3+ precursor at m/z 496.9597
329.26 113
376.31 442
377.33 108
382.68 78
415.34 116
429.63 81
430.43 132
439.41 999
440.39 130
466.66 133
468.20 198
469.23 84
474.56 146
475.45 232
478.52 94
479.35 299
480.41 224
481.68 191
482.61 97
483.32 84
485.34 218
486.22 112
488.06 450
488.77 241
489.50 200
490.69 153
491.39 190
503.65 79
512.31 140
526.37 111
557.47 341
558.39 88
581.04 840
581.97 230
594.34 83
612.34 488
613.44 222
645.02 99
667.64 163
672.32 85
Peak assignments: 376.31: y(1) +K(tmt); 489.50: y(2) +L; 382.68: y(4)^2 +M(ox)Q; 439.41: y(5)^2 +L; 488.77: y(6)^2 +V; 581.04: y(8)^2 +PS; 645.02: y(9)^2 +Q; 329.26: b(3) +SLQ; 612.34: b(6) +PSV; 557.47: b(10)^2; 377.33: y(1) iso1; 613.44: b(6) iso1
Match: SLQPSVLM(ox)QLK(tmt), probability 0.99
PTMs: oxidation on M8 and a TMT 6/10/11-plex tag on K11
Molecular formula: C63[13C]4H118N15[15N]O19S
Monoisotopic mass: 1487.8584 Da
Mass error: -0.8 ppm
Bond coverage: 7 of 10
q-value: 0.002

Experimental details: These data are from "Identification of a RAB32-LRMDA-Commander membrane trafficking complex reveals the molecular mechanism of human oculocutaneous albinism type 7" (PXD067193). Organism of origin: Homo sapiens. The sample: material: GFP-trap pulldown from cultured cells; treatment: GFP-trap pull-down; method: TMT 10plex, high-pH fractionated, SPS-MS3, Proteome Discoverer result file. Enzyme used for proteolysis: trypsin. Peptide fragmentation: CID. Fragment tolerance: 0.5 m/z.